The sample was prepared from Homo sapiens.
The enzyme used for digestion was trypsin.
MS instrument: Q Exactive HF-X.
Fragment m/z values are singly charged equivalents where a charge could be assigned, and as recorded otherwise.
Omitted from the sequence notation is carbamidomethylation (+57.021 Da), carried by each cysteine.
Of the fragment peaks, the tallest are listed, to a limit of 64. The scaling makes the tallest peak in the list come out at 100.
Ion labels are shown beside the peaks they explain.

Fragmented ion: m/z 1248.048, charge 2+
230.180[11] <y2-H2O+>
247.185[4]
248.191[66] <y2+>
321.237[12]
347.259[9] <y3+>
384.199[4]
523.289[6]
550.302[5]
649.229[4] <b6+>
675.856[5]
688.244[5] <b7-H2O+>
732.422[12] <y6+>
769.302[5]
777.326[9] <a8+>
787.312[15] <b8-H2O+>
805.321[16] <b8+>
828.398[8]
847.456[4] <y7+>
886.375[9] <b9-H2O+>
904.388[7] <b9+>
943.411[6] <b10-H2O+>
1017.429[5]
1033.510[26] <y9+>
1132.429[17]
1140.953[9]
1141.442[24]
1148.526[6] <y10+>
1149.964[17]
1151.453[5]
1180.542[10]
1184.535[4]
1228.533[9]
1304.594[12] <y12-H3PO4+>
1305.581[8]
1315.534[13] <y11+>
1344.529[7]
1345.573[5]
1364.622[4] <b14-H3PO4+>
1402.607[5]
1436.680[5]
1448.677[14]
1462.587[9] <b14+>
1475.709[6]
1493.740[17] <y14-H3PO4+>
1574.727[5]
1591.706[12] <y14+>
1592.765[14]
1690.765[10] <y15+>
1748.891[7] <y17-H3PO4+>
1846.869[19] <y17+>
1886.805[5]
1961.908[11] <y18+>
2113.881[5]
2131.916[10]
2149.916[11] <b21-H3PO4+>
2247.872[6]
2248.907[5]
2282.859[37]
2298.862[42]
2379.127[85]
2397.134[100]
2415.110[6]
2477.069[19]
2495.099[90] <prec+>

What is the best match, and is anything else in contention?
* TSETDDGVVGK[Label:2H(4)]SS[Phospho]DGEDEQQVPK[Label:2H(4)] (90%)
* TSETDDGVVGK[Label:2H(4)]S[Phospho]SDGEDEQQVPK[Label:2H(4)] (10%)
Localization is not certain.